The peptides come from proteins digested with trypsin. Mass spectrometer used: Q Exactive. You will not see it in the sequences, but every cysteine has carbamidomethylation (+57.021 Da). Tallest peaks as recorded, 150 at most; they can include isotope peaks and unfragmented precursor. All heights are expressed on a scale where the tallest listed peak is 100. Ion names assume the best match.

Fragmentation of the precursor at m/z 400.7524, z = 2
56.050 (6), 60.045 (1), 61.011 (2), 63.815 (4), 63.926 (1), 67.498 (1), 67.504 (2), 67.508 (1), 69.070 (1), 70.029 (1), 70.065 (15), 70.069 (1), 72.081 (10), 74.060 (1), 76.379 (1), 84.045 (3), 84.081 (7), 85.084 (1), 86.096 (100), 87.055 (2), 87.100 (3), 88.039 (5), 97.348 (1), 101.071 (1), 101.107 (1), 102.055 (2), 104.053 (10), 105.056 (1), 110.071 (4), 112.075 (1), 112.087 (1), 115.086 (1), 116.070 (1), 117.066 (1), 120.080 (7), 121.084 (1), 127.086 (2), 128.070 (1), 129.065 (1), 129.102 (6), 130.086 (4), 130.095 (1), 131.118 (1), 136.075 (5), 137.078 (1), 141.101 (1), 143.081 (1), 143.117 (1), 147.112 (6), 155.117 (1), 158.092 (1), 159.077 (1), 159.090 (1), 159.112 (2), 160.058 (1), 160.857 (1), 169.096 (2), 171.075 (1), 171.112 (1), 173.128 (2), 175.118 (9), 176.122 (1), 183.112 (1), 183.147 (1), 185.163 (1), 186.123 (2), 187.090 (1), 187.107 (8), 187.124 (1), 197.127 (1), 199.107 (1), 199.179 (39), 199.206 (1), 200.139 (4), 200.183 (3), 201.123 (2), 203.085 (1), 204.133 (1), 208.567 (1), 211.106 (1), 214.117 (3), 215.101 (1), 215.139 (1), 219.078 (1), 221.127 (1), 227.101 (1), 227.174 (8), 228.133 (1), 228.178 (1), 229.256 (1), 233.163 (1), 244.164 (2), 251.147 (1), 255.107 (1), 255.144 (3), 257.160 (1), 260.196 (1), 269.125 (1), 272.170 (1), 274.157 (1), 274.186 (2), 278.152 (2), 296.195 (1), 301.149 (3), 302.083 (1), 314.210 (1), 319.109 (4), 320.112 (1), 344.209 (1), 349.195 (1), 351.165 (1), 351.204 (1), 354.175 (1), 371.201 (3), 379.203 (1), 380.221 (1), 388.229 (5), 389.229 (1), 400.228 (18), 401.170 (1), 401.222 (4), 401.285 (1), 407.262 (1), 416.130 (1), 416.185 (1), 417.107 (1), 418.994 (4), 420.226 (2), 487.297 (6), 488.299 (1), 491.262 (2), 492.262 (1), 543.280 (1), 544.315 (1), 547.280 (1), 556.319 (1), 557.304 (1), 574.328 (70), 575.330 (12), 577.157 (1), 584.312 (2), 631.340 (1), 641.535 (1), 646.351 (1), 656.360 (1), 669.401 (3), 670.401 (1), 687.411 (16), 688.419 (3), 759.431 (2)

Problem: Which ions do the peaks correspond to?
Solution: [(175.118, "y1"), (274.186, "y2"), (388.229, "y3"), (487.297, "y4"), (574.328, "y5"), (687.411, "y6"), (344.209, "y6++"), (227.174, "b2"), (314.210, "b3"), (158.092, "y1-NH3"), (257.160, "y2-NH3"), (371.201, "y3-NH3"), (556.319, "y5-H2O"), (557.304, "y5-NH3"), (669.401, "y6-H2O"), (296.195, "b3-H2O"), (199.179, "a2"), (159.112, "int. SV-CO"), (169.096, "int. SV-H2O"), (173.128, "int. LS-CO"), (183.112, "int. LS-H2O"), (186.123, "int. VN-CO"), (187.107, "int. SV"), (201.123, "int. LS"), (214.117, "int. VN"), (301.149, "int. SVN"), (60.045, "immonium S"), (72.081, "immonium V"), (86.096, "immonium L/I"), (87.055, "immonium N"), (112.087, "immonium R-NH3"), (87.100, "immonium L/I isotope"), (176.122, "y1 isotope"), (200.183, "a2 isotope"), (228.178, "b2 isotope"), (389.229, "y3 isotope"), (488.299, "y4 isotope"), (575.330, "y5 isotope"), (670.401, "y6-H2O isotope"), (688.419, "y6 isotope")]

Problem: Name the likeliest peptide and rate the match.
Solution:
  LLSVNVR	almost certain, 99%

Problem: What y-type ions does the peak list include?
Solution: y1, y2, y3, y4, y5 and y6.

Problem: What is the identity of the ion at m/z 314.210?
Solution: The ion b3 gives the peak at m/z 314.210; it corresponds to the first 3 residues (LLS), charge 1+.

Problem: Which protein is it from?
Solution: Bifunctional glutamate/proline--tRNA ligase (EPRS1, A0A8P0SFT2), residues 1331 to 1337.